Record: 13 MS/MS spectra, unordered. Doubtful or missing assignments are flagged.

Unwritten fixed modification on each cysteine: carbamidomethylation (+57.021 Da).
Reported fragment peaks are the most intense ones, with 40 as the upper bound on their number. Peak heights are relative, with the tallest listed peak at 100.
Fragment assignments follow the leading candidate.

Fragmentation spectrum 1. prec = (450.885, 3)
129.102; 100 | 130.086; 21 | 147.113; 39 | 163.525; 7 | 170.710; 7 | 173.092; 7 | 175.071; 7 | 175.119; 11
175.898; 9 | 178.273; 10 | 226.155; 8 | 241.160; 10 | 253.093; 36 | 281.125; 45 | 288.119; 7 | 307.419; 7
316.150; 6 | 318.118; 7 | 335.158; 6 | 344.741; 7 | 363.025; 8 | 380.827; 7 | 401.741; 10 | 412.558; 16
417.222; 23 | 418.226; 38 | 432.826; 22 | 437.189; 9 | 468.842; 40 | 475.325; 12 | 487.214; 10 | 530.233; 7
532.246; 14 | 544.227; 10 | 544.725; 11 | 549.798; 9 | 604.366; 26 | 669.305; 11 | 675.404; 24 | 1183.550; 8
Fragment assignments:
147.113: y1 +K
475.325: y4 +SLK
604.366: y5 +E
675.404: y6 +A
253.093: b2 +HD
129.102: y1-H2O
130.086: y1-NH3
418.226: prec-H3PO4+++
288.119: int. AES
Proposed sequence: HDT(ph)NKAESLKK
Chance of being right: 0.99
Modified residues: phosphorylation on T3 | Theoretical neutral mass: 1349.6340 Da | Order not shown by the fragments: H1-D2, T3-K5, S8-K10

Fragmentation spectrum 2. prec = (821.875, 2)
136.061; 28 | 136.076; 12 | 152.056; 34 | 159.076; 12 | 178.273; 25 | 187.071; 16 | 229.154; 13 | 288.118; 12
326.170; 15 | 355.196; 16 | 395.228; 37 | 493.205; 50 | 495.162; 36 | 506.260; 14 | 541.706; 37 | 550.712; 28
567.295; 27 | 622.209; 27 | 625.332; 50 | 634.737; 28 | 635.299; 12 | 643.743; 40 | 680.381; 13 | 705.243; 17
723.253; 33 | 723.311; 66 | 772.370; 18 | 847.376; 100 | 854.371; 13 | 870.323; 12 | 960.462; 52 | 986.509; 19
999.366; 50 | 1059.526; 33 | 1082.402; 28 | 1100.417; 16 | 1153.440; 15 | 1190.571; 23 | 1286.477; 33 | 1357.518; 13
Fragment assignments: no assignments
Proposed sequence: unknown

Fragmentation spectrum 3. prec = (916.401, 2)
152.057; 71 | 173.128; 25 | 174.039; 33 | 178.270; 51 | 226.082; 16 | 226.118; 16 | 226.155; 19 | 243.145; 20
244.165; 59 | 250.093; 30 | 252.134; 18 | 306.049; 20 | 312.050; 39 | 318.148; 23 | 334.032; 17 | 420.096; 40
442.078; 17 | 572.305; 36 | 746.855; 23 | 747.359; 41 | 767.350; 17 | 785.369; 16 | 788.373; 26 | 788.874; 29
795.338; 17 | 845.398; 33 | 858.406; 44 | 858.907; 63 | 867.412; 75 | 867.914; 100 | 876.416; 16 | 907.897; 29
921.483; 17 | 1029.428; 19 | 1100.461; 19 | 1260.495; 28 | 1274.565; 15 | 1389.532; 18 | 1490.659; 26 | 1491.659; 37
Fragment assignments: no assignments
Proposed sequence: unidentified

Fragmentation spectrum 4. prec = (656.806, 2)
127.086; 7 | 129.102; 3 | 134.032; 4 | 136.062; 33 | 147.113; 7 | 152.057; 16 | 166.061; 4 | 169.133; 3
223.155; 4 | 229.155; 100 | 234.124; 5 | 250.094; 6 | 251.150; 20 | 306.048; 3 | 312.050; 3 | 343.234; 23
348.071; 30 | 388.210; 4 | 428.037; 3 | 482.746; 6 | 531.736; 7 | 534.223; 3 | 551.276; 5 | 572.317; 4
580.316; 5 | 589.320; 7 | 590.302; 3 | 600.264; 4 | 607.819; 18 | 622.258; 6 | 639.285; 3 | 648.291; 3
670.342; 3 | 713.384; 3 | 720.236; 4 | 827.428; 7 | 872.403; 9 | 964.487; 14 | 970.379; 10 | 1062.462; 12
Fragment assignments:
147.113: y1 +K
343.234: y3 +PV
1062.462: y9
531.736: y9++
600.264: y10++ +H
251.150: b2 +LH
388.210: b3 +H
970.379: b8
534.223: b9++ +P
129.102: y1-H2O
229.155: y2-NH3
713.384: y7-H3PO4
827.428: y8-H3PO4
964.487: y9-H3PO4
482.746: y9-H3PO4++
551.276: y10-H3PO4++
670.342: b6-H3PO4
872.403: b8-H3PO4
223.155: a2
607.819: prec-H3PO4++
648.291: prec-NH3++
Proposed sequence: LHHNS(ph)VSDPVK
Chance of being right: 0.65
Next best: LHHNSVS(ph)DPVK 0.35
The peaks do not settle the modification site.

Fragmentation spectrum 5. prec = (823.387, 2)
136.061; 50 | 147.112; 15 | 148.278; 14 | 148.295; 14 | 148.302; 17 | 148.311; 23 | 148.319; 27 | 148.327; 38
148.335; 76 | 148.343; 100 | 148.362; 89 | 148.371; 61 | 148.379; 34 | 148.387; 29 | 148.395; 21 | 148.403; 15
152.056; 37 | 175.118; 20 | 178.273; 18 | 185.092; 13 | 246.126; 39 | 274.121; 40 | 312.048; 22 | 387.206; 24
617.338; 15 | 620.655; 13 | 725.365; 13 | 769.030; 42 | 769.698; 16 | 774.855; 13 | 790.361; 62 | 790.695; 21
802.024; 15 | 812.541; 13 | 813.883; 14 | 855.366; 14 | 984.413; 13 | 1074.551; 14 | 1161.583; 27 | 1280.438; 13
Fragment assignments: no assignments
Proposed sequence: none found

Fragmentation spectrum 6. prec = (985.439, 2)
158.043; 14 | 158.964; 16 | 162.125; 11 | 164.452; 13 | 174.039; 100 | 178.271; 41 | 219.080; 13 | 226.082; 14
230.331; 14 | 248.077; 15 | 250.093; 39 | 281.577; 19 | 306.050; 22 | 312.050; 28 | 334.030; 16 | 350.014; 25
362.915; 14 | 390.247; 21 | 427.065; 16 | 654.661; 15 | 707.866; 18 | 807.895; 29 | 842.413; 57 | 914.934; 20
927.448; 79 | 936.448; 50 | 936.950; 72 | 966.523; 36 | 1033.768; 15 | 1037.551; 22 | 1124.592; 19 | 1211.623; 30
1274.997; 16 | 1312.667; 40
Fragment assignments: no assignments
Proposed sequence: unassigned

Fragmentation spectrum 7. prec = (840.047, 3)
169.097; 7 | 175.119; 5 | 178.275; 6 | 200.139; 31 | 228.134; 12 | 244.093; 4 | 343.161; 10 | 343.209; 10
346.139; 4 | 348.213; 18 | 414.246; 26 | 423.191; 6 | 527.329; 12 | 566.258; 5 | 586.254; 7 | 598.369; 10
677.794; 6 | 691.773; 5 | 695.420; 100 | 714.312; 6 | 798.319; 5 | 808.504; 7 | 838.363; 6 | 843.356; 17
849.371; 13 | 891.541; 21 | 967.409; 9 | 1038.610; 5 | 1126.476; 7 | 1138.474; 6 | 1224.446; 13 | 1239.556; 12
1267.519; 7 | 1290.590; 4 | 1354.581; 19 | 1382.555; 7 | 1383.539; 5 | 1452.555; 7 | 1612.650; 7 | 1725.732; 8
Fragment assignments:
175.119: y1 +R
343.209: y3 +PA
414.246: y4 +A
527.329: y5 +I
598.369: y6 +A
695.420: y7 +P
348.213: y7++
808.504: y8 +L
566.258: b5
838.363: b8 +NTG
967.409: b9 +E
1138.474: b11 +GN
1267.519: b12 +E
1382.555: b13 +D
691.773: b13++
891.541: y9-H3PO4
1038.610: y10-H3PO4
1612.650: b15-H3PO4
1725.732: b16-H3PO4
169.097: int. PA
244.093: int. EN
1383.539: b13 isotope
Proposed sequence: LEGHENTGEGNEDFT(ph)LPAIAPAR
Chance of being right: 0.99
Modified residues: phosphorylation on T15 | Theoretical neutral mass: 2517.1173 Da | Order not shown by the fragments: L1-E5, N6-G8, G10-N11, F14-T15, P21-A22

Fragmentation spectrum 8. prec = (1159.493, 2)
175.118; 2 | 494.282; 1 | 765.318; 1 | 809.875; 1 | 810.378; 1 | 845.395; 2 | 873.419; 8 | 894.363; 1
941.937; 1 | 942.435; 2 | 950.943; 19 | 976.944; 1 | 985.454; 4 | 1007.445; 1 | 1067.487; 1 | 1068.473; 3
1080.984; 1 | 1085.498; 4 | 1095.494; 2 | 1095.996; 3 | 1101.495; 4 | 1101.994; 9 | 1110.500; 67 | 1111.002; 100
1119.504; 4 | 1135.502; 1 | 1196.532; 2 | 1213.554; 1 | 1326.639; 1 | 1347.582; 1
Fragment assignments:
175.118: y1 +R
494.282: y3 +YR
873.419: y6 +YSE
1085.498: y8 +PD
1213.554: y9 +Q
1326.639: y10 +I
809.875: y12++ +YE
845.395: y13++ +A
950.943: y15++ +PN
1067.487: y8-H2O
1068.473: y8-NH3
1196.532: y9-NH3
941.937: y15-H2O++
942.435: y15-NH3++
985.454: y16-H3PO4++
765.318: b7-H3PO4
894.363: b8-H3PO4
1007.445: b9-H3PO4
1135.502: b10-H3PO4
1347.582: b12-H3PO4
1110.500: prec-H3PO4++
810.378: y12++ isotope
1111.002: prec-H3PO4++ isotope
Proposed sequence: SYS(ph)PNAYEIQPDYSEYRR
Chance of being right: 0.90
Next best: S(ph)YSPNAYEIQPDYSEYRR 0.05
The peaks do not settle the modification site.
Modified residues: phosphorylation on S3 | Theoretical neutral mass: 2316.9689 Da | Order not shown by the fragments: S1-S3, P4-N5, Y7-E8, P11-D12, Y13-E15, Y16-R17

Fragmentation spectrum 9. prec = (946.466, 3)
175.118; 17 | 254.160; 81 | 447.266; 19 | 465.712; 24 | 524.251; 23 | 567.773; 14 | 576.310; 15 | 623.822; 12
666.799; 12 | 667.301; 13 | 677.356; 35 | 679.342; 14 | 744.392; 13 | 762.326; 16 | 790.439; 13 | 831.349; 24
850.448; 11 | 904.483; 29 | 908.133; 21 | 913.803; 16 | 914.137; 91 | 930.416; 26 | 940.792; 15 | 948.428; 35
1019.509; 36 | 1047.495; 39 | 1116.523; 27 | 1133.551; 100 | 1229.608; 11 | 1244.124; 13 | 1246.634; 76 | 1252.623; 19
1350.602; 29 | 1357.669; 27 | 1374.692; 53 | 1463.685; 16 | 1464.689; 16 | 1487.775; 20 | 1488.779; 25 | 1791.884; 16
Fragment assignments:
175.118: y1 +R
447.266: y4 +SGK
576.310: y5 +E
677.356: y6 +T
790.439: y7 +L
904.483: y8 +N
1019.509: y9 +D
1133.551: y10 +N
1246.634: y11 +L
623.822: y11++
1374.692: y12 +Q
1487.775: y13 +I
744.392: y13++
254.160: b2 +RP
762.326: b6
948.428: b8 +SV
1047.495: b9 +V
524.251: b9++
1350.602: b12 +SSE
1463.685: b13 +I
1229.608: y11-NH3
1357.669: y12-NH3
679.342: y12-NH3++
831.349: b7-H2O
850.448: b8-H3PO4
930.416: b8-H2O
465.712: b8-H2O++
1116.523: b10-H2O
1252.623: b12-H3PO4
666.799: b12-H2O++
913.803: prec-H3PO4+++
940.792: prec-NH3+++
667.301: b12-H2O++ isotope
1464.689: b13 isotope
1488.779: y13 isotope
Proposed sequence: RPS(ph)NNLSVVSSEIQLNDNLTESGKR
Chance of being right: 0.99
Modified residues: phosphorylation on S3 | Theoretical neutral mass: 2836.3716 Da | Order not shown by the fragments: R1-P2, S3-L6, S7-V8, S10-E12, S22-K24

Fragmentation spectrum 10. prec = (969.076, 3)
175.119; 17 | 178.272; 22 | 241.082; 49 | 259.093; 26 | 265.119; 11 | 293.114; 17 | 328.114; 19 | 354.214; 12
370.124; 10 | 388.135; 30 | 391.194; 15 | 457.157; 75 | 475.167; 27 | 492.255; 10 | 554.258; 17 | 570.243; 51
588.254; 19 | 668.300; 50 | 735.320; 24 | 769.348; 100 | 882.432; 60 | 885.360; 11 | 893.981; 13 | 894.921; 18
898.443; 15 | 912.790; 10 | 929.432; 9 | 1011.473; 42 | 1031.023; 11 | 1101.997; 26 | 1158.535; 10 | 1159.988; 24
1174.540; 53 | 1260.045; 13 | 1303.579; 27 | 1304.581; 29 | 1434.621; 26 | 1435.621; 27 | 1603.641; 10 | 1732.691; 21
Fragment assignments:
175.119: y1 +R
391.194: y3 +SE
554.258: y4 +Y
668.300: y5 +N
769.348: y6 +T
882.432: y7 +I
1011.473: y8 +E
1174.540: y9 +Y
1303.579: y10 +E
1434.621: y11 +M
259.093: b2 +(ac)-SE
388.135: b3 +E
475.167: b4 +S
588.254: b5 +L
735.320: b6 +F
241.082: b2-H2O
370.124: b3-H2O
457.157: b4-H2O
570.243: b5-H2O
265.119: int. EY-CO
293.114: int. EY
354.214: int. PQK
1304.581: y10 isotope
1435.621: y11 isotope
Proposed sequence: (ac)-SEESLFESS(ph)PQKMEYEITNYSER
Chance of being right: 0.75
Next best: (ac)-SEESLFES(ph)SPQKMEYEITNYSER 0.25
The peaks do not settle the modification site.

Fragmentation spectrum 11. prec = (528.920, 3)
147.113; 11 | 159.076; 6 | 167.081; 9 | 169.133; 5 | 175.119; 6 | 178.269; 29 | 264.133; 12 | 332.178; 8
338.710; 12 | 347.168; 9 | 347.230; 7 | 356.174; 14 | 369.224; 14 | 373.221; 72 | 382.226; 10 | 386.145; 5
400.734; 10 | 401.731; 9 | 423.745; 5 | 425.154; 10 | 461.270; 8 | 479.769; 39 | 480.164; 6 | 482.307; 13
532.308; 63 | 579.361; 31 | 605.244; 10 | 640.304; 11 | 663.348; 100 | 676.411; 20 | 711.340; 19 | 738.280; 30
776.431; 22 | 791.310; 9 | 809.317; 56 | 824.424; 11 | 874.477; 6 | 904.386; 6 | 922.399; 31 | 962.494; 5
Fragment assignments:
147.113: y1 +K
347.230: y3 +SI
461.270: y4 +N
532.308: y5 +A
663.348: y6 +M
332.178: y6++
776.431: y7 +L
962.494: y9 +DA
425.154: b3 +SRT(ph)
738.280: b6 +PTD
809.317: b7 +A
922.399: b8 +L
605.244: b5-H2O
640.304: b6-H3PO4
711.340: b7-H3PO4
791.310: b7-H2O
356.174: b7-H3PO4++
824.424: b8-H3PO4
904.386: b8-H2O
Proposed sequence: SRT(ph)PTDALMANSIK
Chance of being right: 0.75
Next best: S(ph)RTPTDALMANSIK 0.20
The peaks do not settle the modification site.

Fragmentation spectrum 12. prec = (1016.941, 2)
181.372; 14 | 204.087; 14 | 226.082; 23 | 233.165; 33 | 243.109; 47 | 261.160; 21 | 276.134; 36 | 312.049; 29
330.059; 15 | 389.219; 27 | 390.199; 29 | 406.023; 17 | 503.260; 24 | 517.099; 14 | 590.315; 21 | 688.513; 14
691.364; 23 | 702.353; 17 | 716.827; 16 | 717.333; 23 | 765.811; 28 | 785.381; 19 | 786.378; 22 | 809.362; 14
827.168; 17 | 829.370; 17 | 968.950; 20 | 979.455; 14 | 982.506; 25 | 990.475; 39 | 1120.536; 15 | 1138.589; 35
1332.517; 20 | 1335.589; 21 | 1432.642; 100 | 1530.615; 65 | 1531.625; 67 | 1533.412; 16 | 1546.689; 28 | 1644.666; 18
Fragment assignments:
390.199: y3 +NEK
590.315: y5 +SL
691.364: y6 +T
1332.517: y11
765.811: y13++ +PT
1644.666: y14 +N
261.160: b2 +IF
389.219: b3 +Q
503.260: b4 +N
1530.615: b13
990.475: y9-H3PO4
1335.589: y12-H3PO4
716.827: y13-H3PO4++
1546.689: y14-H3PO4
233.165: a2
243.109: int. QN
276.134: int. FQ
717.333: y13-H3PO4++ isotope
1531.625: b13 isotope
Proposed sequence: IFQNPTDEES(ph)TTSLNEK
Chance of being right: 0.80
Next best: IFQNPTDEEST(ph)TSLNEK 0.15
The peaks do not settle the modification site.

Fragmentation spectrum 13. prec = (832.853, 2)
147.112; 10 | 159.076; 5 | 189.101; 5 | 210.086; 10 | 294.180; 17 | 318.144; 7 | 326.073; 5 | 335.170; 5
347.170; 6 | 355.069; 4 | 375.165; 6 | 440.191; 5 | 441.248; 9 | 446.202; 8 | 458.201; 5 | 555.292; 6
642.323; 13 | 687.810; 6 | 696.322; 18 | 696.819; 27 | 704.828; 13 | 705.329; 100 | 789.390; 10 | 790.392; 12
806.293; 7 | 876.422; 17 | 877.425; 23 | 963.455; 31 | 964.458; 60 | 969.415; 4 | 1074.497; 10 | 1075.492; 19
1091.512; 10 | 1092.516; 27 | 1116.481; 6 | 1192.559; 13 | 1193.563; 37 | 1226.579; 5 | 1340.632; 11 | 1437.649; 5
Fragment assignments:
147.112: y1 +K
294.180: y2 +F
441.248: y3 +F
555.292: y4 +N
642.323: y5 +S
789.390: y6 +F
876.422: y7 +S
963.455: y8 +S
1091.512: y9 +Q
1192.559: y10 +T
159.076: b2 +AS
326.073: b3 +S(ph)
704.828: y12-H3PO4++
375.165: b4-H3PO4
Proposed sequence: ASS(ph)FTQSSFSNFFK
Chance of being right: 0.95
Modified residues: phosphorylation on S3 | Theoretical neutral mass: 1663.6920 Da | Order not shown by the fragments: A1-S2

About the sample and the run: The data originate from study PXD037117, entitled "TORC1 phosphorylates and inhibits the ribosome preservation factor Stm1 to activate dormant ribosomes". The study's record names Saccharomyces cerevisiae and Homo sapiens. Cells lysed in guanidine HCl, reduced, alkylated with chloroacetamide, trypsin digested, C18 desalted, Fe(III)-IMAC phosphopeptide enrichment; EASY-nLC 1200 C18 nanoLC, Orbitrap Fusion Lumos DDA with HCD and Orbitrap MS2. Instrument for these spectra: Orbitrap Fusion Lumos.